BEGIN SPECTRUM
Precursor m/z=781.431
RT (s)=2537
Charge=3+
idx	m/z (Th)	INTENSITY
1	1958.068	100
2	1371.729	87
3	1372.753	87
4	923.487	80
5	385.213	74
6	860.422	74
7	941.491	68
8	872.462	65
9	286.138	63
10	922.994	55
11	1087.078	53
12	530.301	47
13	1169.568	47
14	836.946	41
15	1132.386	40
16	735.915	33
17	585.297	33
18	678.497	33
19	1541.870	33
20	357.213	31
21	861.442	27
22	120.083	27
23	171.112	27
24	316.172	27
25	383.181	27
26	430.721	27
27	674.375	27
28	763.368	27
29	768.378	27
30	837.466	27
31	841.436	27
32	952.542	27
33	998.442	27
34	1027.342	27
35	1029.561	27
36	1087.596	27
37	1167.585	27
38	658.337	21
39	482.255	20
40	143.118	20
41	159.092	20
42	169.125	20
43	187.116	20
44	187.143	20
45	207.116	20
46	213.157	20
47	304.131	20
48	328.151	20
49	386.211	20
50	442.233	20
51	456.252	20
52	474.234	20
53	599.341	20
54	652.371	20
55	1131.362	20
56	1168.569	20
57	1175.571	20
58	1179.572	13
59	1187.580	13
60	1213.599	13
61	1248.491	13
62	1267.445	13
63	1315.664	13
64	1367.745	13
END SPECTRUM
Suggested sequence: AVDVLTAMAVPVELSDRDSLIK
Reliability: 0.90
Runners-up: nothing close
Mods: none
Calculated mass: 2341.2563 Da
Explained intensity: 35%
Cleavages seen: 10 of 21
Stretches of unproven order: A1-V2, P11-S19, L20-K22
Labelled peaks: 143.118 (a2); 171.112 (b2); 187.143 (y3++); 286.138 (b3); 304.131 (int TAM); 357.213 (y6-H2O++); 385.213 (b4); 599.341 (b6); 652.371 (b7-H2O); 735.915 (y13++); 836.946 (y15++); 872.462 (b9); 922.994 (y17++); 1029.561 (y9-NH3); 1371.729 (y12); 1541.870 (y14); 1958.068 (y18)

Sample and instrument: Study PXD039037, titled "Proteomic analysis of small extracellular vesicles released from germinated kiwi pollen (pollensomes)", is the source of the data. Sample species: Actinidia chinensis. Conditions of this sample: material: extracellular vesicles from pollen; treatment: germinated pollen; medium: germination medium (10% sucrose, boric acid, calcium nitrate). Protease for the digest: trypsin. The mass spectrometer was TripleTOF 6600.